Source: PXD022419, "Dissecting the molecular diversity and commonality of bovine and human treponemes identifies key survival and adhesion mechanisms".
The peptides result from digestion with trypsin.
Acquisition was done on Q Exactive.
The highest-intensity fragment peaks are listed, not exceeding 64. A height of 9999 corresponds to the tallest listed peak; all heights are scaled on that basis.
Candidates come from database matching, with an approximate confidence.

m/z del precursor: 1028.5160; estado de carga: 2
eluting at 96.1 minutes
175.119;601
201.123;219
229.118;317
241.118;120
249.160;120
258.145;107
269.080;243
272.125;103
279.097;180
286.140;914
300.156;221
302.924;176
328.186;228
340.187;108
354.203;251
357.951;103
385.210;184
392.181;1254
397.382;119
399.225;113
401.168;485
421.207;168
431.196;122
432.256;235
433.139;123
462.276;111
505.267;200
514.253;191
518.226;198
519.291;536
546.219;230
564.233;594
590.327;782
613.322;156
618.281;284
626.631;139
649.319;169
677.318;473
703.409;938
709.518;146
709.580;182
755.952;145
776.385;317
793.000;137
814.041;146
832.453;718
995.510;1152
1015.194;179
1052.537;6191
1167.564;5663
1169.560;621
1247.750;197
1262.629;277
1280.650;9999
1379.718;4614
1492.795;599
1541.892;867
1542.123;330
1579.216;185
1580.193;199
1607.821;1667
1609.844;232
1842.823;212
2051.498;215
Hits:
#1 GDLYDLVLN[+0.9840]GYELASGSIR	85%
#2 GDLYDLVLN[+0.9840]GYEIASGSIR	15%
Chemical formula: C91H142N22O32 | Bond coverage: 14 of 18 | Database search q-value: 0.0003 | Measured neutral mass: 2055.017 Da | Order taken from the database: G1-L3, G16-I18
Ions assigned (first sequence): 175.119 y(1) | 201.123 int(SI) | 229.118 int(DL) | 258.145 a(3) | 279.097 int(YD) | 286.140 b(3) | 328.186 int(DLV) | 385.210 int(VLN[+0.9840]G) | 392.181 int(DLY) | 431.196 b(4)-18 | 432.256 y(4) | 505.267 int(LYDL) | 519.291 y(5) | 546.219 b(5)-18 | 564.233 b(5) | 590.327 y(6) | 649.319 a(6) | 677.318 b(6) | 703.409 y(7) | 776.385 b(7) | 832.453 y(8) | 995.510 y(9) | 1052.537 y(10) | 1167.564 y(11) | 1262.629 y(12)-18 | 1280.650 y(12) | 1379.718 y(13) | 1492.795 y(14) | 1607.821 y(15)